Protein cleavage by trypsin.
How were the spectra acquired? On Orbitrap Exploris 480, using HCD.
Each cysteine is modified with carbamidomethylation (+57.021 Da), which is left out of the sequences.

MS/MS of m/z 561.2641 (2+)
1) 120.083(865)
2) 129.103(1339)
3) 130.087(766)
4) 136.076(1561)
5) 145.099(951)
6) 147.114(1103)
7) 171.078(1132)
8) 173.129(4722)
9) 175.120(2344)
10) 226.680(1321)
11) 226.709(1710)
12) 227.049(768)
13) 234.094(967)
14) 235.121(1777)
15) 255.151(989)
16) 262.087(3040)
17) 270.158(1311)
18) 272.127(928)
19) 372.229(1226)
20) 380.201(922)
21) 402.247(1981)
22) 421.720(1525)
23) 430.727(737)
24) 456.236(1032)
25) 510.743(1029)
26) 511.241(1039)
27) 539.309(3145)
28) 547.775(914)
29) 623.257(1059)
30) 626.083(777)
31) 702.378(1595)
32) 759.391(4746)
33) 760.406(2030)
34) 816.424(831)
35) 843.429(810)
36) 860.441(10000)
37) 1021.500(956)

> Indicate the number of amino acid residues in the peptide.
Length: 9 residues.

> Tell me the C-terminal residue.
It is arginine (R).

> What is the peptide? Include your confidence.
- TCTGYHQVR - firm, 99%

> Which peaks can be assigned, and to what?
[(860.441, "y7"), (759.391, "y6"), (539.309, "y4"), (262.087, "b2"), (175.120, "y1"), (402.247, "y3"), (702.378, "y5"), (136.076, "imm. Y"), (421.720, "y7-H2O++"), (270.158, "y4++"), (511.241, "y8++ isotope"), (510.743, "y8++"), (234.094, "a2"), (380.201, "y6++"), (843.429, "y7-NH3"), (430.727, "y7++")]

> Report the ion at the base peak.
The ion at m/z 860.441 is y7, corresponding to the last 7 residues (TGYHQVR), charge 1+.

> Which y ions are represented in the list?
y1, y3, y4, y5, y6, y7 and y8.

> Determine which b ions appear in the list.
b2.

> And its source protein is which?
WD repeat-containing protein 74 (WDR74, Q6RFH5), residues 200 to 208.